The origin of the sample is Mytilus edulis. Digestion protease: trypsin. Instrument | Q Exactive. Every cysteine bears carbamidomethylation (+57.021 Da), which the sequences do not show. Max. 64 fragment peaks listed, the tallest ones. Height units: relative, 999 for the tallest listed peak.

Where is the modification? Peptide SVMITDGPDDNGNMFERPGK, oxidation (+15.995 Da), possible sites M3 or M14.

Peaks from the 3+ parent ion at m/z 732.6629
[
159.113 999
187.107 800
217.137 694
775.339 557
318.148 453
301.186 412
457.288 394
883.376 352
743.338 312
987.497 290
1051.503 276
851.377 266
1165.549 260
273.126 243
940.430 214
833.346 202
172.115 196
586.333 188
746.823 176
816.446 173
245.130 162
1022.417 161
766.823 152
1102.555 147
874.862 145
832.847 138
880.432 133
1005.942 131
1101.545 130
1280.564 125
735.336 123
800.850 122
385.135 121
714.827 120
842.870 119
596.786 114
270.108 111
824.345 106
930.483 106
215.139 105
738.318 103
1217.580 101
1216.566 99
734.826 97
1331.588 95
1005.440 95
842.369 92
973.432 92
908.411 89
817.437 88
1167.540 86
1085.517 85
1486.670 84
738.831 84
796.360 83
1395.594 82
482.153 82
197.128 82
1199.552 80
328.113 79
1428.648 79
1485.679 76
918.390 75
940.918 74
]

Modification at M14 explains b3 at 318.148, y14 2+ at 775.339 and y16 2+ at 883.376; modification at M3 does not. The modification lies on M14, hence SVMITDGPDDNGNM[Oxidation]FERPGK.

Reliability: secure, 99%
Annotated peaks: a2 (159.113) | b2 (187.107) | internal MI-CO (217.137) | y14 2+ (775.339) | b3 (318.148) | y3 (301.186) | y4 (457.288) | y16 2+ (883.376) | y14-CH4SO 2+ (743.338) | y9-CH4SO (987.497) | y9 (1051.503) | y16-CH4SO 2+ (851.377) | y10 (1165.549) | y15 2+ isotope (833.346) | y5 (586.333) | y13 2+ (746.823) | internal MI (245.130) | y14-NH3 2+ (766.823) | y10-CH4SO isotope (1102.555) | y16-NH3 2+ (874.862) | y15 2+ (832.847) | y7 (880.432) | y18 2+ isotope (1005.942) | y10-CH4SO (1101.545) | y11 (1280.564) | y15-CH4SO 2+ (800.850) | internal DGPD (385.135) | y13-CH4SO 2+ (714.827) | internal DGP (270.108) | y15-NH3 2+ (824.345) | y8-CH4SO (930.483) | internal IT (215.139) | y13-NH3 2+ (738.318) | y11-CH4SO (1216.566) | y12-CH4SO (1331.588) | y18 2+ (1005.440) | y18-CH4SO 2+ (973.432) | y14-CH4SO isotope (1486.670) | y12 (1395.594) | internal IT-H2O (197.128) | internal PDD (328.113) | y13-CH4SO (1428.648) | y14-CH4SO (1485.679)